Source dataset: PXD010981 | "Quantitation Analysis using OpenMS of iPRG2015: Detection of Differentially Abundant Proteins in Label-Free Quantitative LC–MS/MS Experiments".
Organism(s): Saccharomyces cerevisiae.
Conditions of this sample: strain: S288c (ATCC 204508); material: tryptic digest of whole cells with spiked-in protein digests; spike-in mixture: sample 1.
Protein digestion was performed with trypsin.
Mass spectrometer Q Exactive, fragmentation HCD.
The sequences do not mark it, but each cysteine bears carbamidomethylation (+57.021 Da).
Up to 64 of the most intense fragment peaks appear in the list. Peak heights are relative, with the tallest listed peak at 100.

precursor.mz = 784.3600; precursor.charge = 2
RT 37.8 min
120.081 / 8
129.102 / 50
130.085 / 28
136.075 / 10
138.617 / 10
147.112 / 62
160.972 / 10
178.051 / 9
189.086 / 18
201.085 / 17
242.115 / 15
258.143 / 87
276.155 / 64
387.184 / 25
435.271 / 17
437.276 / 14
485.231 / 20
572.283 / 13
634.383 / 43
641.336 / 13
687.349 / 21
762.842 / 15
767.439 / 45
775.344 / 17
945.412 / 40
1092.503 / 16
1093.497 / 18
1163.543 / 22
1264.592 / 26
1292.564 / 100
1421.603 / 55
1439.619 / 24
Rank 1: TSAEAAREEFAEEK
Estimated confidence: secure
Not ruled out: nothing close
Elemental formula: C65H102N18O27
Theoretical neutral mass: 1566.7162 Da
Error: -6.8 ppm
Share of listed intensity explained: 69%
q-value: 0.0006
Protein's organism: Saccharomyces cerevisiae
Measured neutral mass: 1566.705 Da
Order not shown by the fragments: T1-S2, A3-R7
Ion assignments: imm(F) 120.081 | y1-H2O 129.102 | y1-NH3 130.085 | y1 147.112 | b2 189.086 | int(AE) 201.085 | b3-H2O 242.115 | y2-H2O 258.143 | y2 276.155 | y3-H2O 387.184 | b7 687.349 | b9 945.412 | b10 1092.503 | b10 M+1 1093.497 | b11 1163.543 | b12 1292.564 | b13 1421.603